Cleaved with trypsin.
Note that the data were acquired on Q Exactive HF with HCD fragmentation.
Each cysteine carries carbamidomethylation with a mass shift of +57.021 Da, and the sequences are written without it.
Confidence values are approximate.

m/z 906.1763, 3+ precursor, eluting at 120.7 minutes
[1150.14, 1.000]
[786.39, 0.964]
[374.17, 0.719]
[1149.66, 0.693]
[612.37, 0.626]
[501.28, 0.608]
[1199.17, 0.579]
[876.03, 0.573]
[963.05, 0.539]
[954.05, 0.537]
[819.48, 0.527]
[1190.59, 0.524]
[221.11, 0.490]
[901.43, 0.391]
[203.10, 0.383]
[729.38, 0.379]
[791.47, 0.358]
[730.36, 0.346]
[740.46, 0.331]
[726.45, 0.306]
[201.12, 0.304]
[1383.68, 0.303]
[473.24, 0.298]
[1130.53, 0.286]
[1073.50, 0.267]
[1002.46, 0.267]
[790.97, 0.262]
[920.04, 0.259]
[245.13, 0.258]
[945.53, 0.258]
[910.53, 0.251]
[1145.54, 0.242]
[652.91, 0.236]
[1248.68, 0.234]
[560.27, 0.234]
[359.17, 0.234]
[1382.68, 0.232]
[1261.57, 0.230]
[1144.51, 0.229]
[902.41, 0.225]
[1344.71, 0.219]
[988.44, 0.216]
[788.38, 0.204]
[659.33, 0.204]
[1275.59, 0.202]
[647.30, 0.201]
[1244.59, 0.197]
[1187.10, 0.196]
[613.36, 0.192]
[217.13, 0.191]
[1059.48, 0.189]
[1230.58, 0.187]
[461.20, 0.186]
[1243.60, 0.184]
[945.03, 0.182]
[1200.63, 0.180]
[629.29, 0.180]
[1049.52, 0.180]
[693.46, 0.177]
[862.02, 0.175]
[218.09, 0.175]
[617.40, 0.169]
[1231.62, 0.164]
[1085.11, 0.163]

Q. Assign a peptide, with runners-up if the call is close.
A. KQELLKPAVILAFEGISSPFEVVTT, 99%

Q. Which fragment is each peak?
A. y2-H2O (203.10) | y2 (221.11) | int. PFE (374.17) | int. SPFE (461.20) | int. PFEV (473.24) | b5 (612.37) | b11++ (617.40) | b12++ (652.91) | b13++ (726.45) | b6 (740.46) | b14++ (790.97) | b14++ iso1 (791.47) | b15++ (819.48) | b16++ (876.03) | b17-H2O++ (910.53) | b18-H2O++ (954.05) | b18++ (963.05) | b20++ (1085.11) | b21++ (1149.66) | b22++ (1199.17)

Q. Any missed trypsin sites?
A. No cut occurred after K1, so the count is 1.

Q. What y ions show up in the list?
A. y2.